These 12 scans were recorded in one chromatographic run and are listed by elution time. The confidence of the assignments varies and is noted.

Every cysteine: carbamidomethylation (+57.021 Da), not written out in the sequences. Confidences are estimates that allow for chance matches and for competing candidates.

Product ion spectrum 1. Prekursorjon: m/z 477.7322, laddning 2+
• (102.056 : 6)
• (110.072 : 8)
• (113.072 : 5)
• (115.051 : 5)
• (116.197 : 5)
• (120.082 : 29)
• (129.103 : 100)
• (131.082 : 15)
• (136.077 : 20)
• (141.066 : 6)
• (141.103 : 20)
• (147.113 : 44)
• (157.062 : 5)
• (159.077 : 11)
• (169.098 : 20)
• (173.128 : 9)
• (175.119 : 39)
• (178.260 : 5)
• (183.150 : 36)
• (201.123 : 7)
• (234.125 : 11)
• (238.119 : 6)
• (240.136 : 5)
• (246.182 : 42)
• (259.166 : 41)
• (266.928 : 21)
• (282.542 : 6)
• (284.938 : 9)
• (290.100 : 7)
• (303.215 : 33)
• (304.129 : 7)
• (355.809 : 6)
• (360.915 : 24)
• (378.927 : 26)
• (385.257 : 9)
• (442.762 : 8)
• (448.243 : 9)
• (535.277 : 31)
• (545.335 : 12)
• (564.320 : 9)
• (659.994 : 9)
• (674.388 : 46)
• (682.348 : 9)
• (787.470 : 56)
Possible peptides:
1. ASNFSSDVK 0.95
PTMs: none | Elemental formula: C40H63N11O16 | Monoisotopic mass: 953.4454 Da | Measured neutral mass: 953.450 Da
Marked peaks: y1 (147.113) | y2 (246.182) | y4 (448.243) | y5 (535.277) | y6 (682.348) | b2 (159.077) | y1-H2O (129.103) | b2-H2O (141.066) | a2 (131.082) | internal-SSD (290.100) | Imm-F (120.082)

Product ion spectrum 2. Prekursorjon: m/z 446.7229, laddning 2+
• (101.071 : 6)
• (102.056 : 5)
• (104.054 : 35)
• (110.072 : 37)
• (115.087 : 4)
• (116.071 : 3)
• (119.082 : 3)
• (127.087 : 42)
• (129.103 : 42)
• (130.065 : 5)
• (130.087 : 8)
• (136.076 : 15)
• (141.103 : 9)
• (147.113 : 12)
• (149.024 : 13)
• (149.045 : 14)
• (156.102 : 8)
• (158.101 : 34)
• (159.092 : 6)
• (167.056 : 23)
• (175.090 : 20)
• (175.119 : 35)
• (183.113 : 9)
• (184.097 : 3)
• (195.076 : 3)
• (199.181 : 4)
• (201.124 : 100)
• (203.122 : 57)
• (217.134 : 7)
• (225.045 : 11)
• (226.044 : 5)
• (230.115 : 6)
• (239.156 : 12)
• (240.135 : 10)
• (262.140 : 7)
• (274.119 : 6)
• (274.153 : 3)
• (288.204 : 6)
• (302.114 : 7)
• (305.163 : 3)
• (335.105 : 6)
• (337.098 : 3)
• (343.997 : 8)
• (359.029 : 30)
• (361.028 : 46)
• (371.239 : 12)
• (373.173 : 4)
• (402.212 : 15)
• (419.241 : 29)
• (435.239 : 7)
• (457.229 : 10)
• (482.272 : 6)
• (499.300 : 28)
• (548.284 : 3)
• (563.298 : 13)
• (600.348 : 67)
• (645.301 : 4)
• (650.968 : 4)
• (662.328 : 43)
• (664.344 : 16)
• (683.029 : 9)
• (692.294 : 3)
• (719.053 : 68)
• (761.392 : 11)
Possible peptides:
1. MVNEPFR 0.90
PTMs: none | Elemental formula: C39H61N11O11S | Monoisotopic mass: 891.4273 Da | Measured neutral mass: 891.431 Da
Marked peaks: y1 (175.119) | y3 (419.241) | y4 (548.284) | y5 (662.328) | y6 (761.392) | y2-NH3 (305.163) | y3-NH3 (402.212) | y5-NH3 (645.301) | a2 (203.122) | Imm-E (102.056) | Imm-M (104.054)

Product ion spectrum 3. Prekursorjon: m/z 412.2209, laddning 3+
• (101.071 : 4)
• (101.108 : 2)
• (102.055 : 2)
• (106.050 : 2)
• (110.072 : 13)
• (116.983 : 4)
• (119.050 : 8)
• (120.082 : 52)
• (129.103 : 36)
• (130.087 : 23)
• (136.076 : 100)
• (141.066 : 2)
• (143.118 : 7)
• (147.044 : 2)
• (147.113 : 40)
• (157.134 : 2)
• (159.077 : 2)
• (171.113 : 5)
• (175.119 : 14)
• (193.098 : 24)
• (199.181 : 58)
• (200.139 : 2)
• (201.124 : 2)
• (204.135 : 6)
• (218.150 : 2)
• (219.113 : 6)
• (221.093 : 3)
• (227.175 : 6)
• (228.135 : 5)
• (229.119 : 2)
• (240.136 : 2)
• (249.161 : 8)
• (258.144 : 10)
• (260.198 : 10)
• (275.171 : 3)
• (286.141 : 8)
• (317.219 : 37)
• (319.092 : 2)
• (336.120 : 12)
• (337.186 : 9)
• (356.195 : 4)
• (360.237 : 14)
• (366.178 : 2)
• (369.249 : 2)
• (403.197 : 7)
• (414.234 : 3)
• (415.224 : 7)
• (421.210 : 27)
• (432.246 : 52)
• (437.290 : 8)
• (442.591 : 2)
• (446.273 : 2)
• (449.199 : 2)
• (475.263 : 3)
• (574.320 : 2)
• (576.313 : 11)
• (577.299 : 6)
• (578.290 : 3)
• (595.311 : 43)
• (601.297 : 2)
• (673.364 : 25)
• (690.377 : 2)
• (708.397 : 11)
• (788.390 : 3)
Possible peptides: unknown
Measured neutral mass: 1233.641 Da

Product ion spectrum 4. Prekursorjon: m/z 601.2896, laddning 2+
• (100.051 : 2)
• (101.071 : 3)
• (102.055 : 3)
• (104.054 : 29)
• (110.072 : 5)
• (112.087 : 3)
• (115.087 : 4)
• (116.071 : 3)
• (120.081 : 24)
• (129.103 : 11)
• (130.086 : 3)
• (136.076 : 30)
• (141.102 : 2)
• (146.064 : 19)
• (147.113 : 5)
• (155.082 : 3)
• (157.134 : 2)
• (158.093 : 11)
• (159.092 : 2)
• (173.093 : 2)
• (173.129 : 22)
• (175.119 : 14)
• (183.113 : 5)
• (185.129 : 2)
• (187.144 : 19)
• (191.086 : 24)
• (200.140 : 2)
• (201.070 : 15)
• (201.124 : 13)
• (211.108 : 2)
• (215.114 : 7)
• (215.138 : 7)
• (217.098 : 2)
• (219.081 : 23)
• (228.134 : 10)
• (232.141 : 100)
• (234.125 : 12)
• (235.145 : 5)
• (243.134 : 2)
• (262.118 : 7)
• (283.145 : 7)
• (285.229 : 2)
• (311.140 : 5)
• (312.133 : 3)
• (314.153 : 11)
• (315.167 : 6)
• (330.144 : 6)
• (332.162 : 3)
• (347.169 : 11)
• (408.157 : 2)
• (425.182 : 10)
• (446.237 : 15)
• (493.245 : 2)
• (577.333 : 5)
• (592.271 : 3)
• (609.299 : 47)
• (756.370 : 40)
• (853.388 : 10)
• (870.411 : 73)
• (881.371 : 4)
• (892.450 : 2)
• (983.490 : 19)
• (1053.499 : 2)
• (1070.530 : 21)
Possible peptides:
1. MSLAASGFFDR 0.70
Measured neutral mass: 1200.565 Da
Marked peaks: y1 (175.119) | y8 (870.411) | y9 (983.490) | y10 (1070.530) | b2 (219.081) | b3 (332.162) | y1-NH3 (158.093) | y8-NH3 (853.388) | y10-NH3 (1053.499) | b2-H2O (201.070) | b3-H2O (314.153) | a2 (191.086) | Imm-M (104.054) | Imm-R-NH3 (112.087) | Imm-F (120.081)

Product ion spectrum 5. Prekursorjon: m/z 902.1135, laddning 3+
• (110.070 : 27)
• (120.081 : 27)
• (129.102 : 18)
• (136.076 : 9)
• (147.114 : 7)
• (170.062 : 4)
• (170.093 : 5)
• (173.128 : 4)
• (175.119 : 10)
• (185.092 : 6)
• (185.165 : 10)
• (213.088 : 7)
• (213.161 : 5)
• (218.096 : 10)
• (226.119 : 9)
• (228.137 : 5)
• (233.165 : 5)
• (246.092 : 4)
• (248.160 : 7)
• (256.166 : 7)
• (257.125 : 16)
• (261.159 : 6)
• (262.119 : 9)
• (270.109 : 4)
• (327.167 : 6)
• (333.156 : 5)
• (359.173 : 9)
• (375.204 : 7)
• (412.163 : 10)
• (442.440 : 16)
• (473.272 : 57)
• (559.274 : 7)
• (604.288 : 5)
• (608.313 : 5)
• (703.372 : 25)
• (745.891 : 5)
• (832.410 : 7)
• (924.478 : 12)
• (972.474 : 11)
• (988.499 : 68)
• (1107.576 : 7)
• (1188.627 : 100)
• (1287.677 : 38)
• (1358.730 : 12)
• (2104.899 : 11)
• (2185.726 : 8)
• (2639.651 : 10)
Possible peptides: unknown
Measured neutral mass: 2703.319 Da
Part of the spectrum fits: LFNAAVSLGVEANEITR [z=2] - y1 (175.119) | b2 (261.159) | b3 (375.204) | b7 (703.372) | y9 (988.499) | y11 (1188.627) | y13 (1358.730)

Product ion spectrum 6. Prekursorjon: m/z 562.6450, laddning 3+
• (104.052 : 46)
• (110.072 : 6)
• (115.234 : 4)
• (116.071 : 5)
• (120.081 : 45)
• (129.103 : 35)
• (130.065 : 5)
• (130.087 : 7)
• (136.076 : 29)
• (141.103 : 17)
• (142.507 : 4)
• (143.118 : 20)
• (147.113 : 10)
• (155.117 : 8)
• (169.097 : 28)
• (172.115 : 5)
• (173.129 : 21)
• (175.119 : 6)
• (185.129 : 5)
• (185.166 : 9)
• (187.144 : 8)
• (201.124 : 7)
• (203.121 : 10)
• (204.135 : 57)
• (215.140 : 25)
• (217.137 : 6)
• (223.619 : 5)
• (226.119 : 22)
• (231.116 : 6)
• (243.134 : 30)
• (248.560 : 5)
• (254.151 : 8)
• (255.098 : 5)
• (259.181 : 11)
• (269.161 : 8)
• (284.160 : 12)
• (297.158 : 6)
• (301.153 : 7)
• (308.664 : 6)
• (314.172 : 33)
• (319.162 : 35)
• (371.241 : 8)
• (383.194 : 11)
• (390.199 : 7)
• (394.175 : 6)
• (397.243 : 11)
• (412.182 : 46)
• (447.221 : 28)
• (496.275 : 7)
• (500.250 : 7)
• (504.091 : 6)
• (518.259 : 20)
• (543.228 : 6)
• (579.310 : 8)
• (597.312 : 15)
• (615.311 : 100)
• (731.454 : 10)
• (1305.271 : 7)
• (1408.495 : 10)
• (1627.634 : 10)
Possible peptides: none found
Measured neutral mass: 1684.913 Da

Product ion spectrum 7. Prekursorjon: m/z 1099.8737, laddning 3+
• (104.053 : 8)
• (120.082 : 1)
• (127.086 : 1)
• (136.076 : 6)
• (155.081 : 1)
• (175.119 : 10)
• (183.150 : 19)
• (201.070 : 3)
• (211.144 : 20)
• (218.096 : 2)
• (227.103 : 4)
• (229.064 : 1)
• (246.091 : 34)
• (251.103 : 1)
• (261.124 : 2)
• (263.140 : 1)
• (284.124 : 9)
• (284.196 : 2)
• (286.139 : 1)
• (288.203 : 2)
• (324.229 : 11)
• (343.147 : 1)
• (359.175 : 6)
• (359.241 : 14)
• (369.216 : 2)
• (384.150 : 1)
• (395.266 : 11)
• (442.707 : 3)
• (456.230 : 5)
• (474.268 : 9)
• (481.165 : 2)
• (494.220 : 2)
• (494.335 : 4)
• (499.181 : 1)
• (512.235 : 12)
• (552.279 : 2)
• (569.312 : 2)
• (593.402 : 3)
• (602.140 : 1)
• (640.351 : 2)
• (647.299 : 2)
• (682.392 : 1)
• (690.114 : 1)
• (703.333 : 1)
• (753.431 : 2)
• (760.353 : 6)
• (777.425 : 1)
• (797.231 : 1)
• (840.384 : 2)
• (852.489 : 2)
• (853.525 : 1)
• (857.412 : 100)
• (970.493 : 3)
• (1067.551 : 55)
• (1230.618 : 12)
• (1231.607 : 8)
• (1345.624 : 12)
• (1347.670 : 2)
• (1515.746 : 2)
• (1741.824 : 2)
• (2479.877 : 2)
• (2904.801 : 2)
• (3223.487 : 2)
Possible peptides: no peptide assigned
Measured neutral mass: 3296.599 Da
Part of the spectrum fits: MNIPIIAVVDTNCNPEGIDYPIPGNDDAIR [z=3] - y1 (175.119) | b2 (246.091) | y2 (288.203) | b3 (359.175) | y3 (359.241) | b4 (456.230) | y4 (474.268) | b5 (569.312) | b6 (682.392) | y6 (703.333) | b7 (753.431) | y7 (760.353) | y8 (857.412) | y9 (970.493) | y10 (1067.551) | y11 (1230.618) | y14 (1515.746)

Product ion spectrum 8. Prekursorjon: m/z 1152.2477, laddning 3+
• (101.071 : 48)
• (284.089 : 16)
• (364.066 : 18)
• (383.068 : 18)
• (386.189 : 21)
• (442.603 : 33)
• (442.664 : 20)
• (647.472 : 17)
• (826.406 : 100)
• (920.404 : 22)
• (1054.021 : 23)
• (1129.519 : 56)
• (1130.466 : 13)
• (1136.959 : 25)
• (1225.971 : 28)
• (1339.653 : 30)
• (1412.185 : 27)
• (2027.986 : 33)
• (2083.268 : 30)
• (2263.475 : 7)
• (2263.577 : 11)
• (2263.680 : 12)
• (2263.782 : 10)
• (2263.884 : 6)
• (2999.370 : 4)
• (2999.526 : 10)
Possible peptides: unidentified
Measured neutral mass: 3453.721 Da

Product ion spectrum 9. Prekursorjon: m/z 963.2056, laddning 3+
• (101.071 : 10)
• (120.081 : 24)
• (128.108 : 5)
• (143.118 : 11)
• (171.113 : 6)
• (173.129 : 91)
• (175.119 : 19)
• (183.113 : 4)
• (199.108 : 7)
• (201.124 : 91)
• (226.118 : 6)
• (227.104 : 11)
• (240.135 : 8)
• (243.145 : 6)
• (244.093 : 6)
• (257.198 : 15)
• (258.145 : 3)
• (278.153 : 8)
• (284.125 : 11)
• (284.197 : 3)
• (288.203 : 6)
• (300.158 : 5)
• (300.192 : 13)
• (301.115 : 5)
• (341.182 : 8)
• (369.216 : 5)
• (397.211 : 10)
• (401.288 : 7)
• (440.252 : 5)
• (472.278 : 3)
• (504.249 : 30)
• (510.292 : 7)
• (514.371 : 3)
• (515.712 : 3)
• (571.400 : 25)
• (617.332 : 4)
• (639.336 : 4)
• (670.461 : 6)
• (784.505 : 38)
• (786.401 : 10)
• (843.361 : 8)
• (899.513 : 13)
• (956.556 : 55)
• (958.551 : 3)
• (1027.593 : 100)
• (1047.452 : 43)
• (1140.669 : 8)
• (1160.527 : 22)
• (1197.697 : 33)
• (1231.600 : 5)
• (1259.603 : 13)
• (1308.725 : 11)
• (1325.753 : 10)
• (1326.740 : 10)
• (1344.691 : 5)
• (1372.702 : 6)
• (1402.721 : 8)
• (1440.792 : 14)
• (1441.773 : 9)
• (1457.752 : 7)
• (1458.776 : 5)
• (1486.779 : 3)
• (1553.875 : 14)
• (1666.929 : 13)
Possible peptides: unidentified
Measured neutral mass: 2886.595 Da
Part of the spectrum fits: TVVTGIEMFNKLLDQGIAGDNVGLLLR [z=3] - y1 (175.119) | b2 (201.124) | y2 (288.203) | b3 (300.192) | y3 (401.288) | y4 (514.371) | y6 (670.461) | y7 (784.505) | y9 (956.556) | y10 (1027.593) | y11 (1140.669) | y12 (1197.697) | y13 (1325.753) | y15 (1553.875)

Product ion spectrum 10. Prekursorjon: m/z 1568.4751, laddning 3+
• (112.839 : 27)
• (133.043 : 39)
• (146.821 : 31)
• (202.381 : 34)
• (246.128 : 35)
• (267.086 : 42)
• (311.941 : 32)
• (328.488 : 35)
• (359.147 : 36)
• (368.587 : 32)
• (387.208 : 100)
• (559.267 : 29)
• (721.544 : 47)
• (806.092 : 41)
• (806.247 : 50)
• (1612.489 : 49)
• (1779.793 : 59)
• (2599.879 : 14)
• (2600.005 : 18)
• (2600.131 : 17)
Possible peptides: not identified
Measured neutral mass: 4702.403 Da

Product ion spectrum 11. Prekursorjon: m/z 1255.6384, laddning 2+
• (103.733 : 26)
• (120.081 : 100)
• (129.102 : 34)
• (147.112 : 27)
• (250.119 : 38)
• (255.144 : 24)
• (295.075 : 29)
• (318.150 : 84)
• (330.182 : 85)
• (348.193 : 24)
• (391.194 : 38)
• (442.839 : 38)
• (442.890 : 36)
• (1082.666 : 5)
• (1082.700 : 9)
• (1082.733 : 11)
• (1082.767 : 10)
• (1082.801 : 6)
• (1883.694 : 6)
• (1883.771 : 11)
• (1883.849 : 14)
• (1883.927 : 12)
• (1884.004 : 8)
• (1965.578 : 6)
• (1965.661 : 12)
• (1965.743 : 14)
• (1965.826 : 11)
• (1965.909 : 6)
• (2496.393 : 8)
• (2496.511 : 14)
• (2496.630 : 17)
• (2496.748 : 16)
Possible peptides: unidentified
Measured neutral mass: 2509.262 Da

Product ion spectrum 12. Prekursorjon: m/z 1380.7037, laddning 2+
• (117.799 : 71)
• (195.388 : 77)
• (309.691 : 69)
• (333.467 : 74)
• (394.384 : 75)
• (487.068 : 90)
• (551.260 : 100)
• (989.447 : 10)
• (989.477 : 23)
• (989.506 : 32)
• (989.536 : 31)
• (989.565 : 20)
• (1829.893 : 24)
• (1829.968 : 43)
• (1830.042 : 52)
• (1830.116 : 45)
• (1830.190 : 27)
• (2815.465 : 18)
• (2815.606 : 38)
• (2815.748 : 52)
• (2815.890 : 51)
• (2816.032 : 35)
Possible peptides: not identified
Measured neutral mass: 2759.393 Da

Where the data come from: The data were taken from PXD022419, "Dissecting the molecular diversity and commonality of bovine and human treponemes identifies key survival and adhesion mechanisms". The proteins were cleaved with trypsin. The peptides were measured on Q Exactive.